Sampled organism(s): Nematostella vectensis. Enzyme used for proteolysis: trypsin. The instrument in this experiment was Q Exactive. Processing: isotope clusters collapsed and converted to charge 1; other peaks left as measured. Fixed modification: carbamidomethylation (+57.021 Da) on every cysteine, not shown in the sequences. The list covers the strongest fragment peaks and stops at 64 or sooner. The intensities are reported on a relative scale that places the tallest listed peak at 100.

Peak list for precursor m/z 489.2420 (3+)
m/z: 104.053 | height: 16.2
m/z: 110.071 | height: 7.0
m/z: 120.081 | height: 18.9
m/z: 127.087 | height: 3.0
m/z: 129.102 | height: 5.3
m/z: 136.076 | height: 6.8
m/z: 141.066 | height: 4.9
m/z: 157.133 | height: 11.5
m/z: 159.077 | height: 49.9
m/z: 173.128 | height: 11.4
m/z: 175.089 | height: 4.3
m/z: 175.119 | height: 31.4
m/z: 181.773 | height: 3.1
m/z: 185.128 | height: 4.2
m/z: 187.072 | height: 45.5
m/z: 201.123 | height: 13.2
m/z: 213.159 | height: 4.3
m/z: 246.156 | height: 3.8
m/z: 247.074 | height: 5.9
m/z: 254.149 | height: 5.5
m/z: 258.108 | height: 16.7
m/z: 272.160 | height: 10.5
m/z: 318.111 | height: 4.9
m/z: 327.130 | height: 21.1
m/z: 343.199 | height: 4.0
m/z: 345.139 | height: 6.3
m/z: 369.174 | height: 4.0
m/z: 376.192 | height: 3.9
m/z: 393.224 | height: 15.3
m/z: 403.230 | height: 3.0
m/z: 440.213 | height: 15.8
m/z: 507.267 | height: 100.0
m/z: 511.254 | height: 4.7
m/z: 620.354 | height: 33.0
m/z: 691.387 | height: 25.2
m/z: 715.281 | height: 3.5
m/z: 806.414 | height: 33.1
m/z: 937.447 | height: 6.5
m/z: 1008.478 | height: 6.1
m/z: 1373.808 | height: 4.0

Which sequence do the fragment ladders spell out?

The precursor m/z of 489.2420 at charge 3+ translates to a neutral mass of 1464.704 Da.

y ladder from the C-terminus, baseline water + proton = 19.018:
y1 175.119: +156.101 = R
y2 246.156: +71.037 = A
y3 393.224: +147.068 = F
y4 507.267: +114.043 = N
y5 620.354: +113.087 = L/I
y6 691.387: +71.033 = A
y7 806.414: +115.027 = D
y8 937.447: +131.033 = M
From the last y ion up to MH+: 528.26 = residues left unassigned

From a start of one proton (1.007), the b ions read from the N-terminal end:
b? 187.072: +186.065 = perhaps W, or A + D, or E + G (order unknown)
b? 258.108: +71.036 = A
b? 345.139: +87.031 = S

Given the precursor mass, the b ion at 345.139 and the y ion at 937.447 break bonds that are 184.13 apart: perhaps A + L/I (order unknown)

What the steps support is [186.065 Da]AS[184.13 Da]MDALNFAR; they leave the rest open. Mass does not tell L from I, so L stands for either.

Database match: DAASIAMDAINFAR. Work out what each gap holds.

186.065: DA, 186.064 by calculation
184.13: IA, 184.121 by calculation
Peptide mass: 1464.703 Da (calculated).

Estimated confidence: 99%
Annotated peaks: y1 +R (175.119), y2 +A (246.156), y3 +F (393.224), y4 +N (507.267), y5 +I (620.354), y6 +A (691.387), y7 +D (806.414), y8 +M (937.447), b2 +DA (187.072), b3 +A (258.108), b4 +S (345.139), b4-H2O (327.130), b5-H2O (440.213), b6-H2O (511.254), a2 (159.077), internal-IA-CO (157.133), internal-SI-CO (173.128), internal-IA (185.128), internal-SI (201.123), internal-MD (247.074), internal-ASI-H2O (254.149), internal-ASI (272.160), internal-AMD (318.111), internal-AASI (343.199), imm(M) (104.053), imm(F) (120.081)